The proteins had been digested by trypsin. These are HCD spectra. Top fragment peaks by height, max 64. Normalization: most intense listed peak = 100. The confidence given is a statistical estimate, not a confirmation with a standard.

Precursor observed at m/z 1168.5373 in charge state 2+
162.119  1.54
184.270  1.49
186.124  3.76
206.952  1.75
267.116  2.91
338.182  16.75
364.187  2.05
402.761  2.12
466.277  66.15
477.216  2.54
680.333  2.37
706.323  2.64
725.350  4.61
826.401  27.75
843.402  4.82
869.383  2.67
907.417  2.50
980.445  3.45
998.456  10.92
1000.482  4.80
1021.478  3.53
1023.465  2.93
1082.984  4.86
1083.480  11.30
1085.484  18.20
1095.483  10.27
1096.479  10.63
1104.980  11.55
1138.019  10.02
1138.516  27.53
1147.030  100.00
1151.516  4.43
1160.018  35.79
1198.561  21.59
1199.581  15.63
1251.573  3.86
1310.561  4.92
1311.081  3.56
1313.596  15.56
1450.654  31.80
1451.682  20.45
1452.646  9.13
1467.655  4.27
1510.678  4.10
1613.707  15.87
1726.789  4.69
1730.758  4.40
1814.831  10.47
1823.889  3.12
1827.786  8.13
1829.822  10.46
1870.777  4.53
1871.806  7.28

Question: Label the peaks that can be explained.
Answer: 466.277 y3 +YRK, 725.350 y6 +SGD, 826.401 y7 +T, 998.456 y9 +GD, 1085.484 y10 +S, 1198.561 y11 +I, 1313.596 y12 +D, 1450.654 y13 +H, 1613.707 y14 +Y, 1726.789 y15 +L, 907.417 y16(2+) +S, 1023.465 b8, 1138.516 b9 +D, 1251.573 b10 +I, 1510.678 b13 +SGD, 1870.777 b17, 1095.483 b19(2+) +YR, 980.445 y9-H2O, 706.323 b6-NH3, 869.383 b7-NH3, 1160.018 precursor-NH3(2+), 186.124 internal GK, 364.187 internal SLY

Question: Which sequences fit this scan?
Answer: (carb)-MYGKSLYHDISGDTSGDYRK
Estimated probability: 99%
Could also be: none

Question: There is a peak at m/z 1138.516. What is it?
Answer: The ion b9 accounts for m/z 1138.516: the first 9 residues (MYGKSLYHD), charge 1+.

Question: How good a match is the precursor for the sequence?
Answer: Calc. m/z 1168.5342, error +2.6 ppm.

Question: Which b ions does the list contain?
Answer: b8, b9, b10, b13, b17 and b19.